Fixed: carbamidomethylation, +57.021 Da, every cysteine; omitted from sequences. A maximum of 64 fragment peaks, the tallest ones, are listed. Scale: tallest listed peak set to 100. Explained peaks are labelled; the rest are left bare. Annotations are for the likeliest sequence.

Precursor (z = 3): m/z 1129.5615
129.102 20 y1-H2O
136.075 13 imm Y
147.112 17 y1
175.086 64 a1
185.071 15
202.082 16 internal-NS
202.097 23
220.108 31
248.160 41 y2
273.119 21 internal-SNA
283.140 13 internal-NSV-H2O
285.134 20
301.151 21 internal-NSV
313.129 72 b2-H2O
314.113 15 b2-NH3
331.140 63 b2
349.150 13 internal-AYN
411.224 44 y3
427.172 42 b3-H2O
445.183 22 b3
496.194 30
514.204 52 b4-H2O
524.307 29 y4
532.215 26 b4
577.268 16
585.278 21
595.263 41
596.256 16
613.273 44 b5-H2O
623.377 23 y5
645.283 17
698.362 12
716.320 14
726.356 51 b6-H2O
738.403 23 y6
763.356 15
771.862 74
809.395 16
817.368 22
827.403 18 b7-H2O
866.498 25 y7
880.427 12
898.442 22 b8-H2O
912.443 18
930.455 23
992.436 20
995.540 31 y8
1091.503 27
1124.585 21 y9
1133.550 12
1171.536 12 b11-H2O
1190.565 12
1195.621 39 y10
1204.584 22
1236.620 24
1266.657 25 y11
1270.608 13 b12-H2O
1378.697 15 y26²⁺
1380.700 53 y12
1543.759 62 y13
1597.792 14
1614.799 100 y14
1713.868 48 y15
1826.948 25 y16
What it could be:
1) W[+15.9949]QNSVLTAGSEVSNALVAYNAAEEKDVLYTK (prob. 0.70)
Precursor neutral mass: 3385.663 Da

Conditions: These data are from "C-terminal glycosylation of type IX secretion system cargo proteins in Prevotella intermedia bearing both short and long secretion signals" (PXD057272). The sample under study is from Prevotella intermedia ATCC 25611 = DSM 20706. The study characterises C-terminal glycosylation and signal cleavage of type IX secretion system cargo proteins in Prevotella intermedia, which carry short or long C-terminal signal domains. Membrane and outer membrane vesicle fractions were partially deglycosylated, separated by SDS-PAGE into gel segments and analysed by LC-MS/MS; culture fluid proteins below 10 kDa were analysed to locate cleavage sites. Proteolysis was carried out with trypsin. Instrument used: Orbitrap Fusion Lumos.